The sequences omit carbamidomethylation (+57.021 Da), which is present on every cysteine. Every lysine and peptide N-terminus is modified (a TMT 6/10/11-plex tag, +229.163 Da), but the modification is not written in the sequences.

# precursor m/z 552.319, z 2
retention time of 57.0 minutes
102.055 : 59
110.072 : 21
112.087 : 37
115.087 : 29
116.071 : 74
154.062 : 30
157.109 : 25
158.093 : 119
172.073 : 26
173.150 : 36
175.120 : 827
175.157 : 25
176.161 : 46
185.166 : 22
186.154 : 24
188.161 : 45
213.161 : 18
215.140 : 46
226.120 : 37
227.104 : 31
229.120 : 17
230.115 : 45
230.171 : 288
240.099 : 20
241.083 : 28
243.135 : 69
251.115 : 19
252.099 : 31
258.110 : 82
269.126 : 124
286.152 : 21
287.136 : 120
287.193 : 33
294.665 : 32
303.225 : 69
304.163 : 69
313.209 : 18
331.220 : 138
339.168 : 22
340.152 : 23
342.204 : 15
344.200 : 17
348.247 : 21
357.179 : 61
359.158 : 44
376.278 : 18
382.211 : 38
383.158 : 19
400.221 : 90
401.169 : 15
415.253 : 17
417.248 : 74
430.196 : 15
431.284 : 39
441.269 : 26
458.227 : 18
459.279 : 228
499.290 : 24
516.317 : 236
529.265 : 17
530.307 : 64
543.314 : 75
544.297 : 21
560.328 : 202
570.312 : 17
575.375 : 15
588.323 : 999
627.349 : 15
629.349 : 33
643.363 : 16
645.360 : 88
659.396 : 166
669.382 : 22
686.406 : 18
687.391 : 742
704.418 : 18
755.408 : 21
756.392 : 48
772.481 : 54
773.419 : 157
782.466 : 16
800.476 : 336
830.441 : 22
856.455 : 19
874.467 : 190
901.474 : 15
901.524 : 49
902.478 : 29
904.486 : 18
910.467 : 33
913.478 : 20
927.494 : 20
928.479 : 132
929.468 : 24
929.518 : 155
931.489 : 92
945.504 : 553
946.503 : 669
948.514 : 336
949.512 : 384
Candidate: TQEVLER [confident, 99%]
Mods: only the fixed ones
Molecular formula: C44[13C]4H83N12[15N]O16
Calculated mass: 1102.6185 Da
Order not fixed by the main ion series: none
Fragment ions: {"imm E": 102.055, "imm R-NH3": 112.087, "y1-H2O": 157.109, "y1-NH3": 158.093, "y1": 175.120, "internal VL-CO": 185.166, "internal VL": 213.161, "internal LE-CO": 215.140, "internal EV": 229.120, "internal QE-CO": 230.115, "whole tag": 230.171, "internal QE-H2O": 240.099, "internal LE": 243.135, "internal QE": 258.110, "y2-H2O": 286.152, "y2-NH3": 287.136, "a1": 303.225, "y2": 304.163, "b1": 331.220, "internal QEV-H2O": 339.168, "internal EVL": 342.204, "internal QEV": 357.179, "y3-NH3": 400.221, "y3": 417.248, "a2": 431.284, "b2-H2O": 441.269, "b2": 459.279, "y4-NH3": 499.290, "y4": 516.317, "precursor-H2O++": 543.314, "a3": 560.328, "b3-H2O": 570.312, "b3": 588.323, "y5-H2O": 627.349, "y5": 645.360, "a4": 659.396, "b4-H2O": 669.382, "b4": 687.391, "y6-H2O": 755.408, "y6-NH3": 756.392, "a5": 772.481, "y6": 773.419, "b5-H2O": 782.466, "b5": 800.476, "a6": 901.524, "b6": 929.518}

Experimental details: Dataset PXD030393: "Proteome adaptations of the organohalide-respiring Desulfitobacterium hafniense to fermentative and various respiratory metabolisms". The sample was taken from Desulfitobacterium hafniense DCB-2. Experimental condition: strain: DCB-2; material: cells; extract: OFF-Gel peptide fraction; fraction: 01. Enzyme used for proteolysis: trypsin. Run on Orbitrap Fusion Lumos, fragmented with HCD.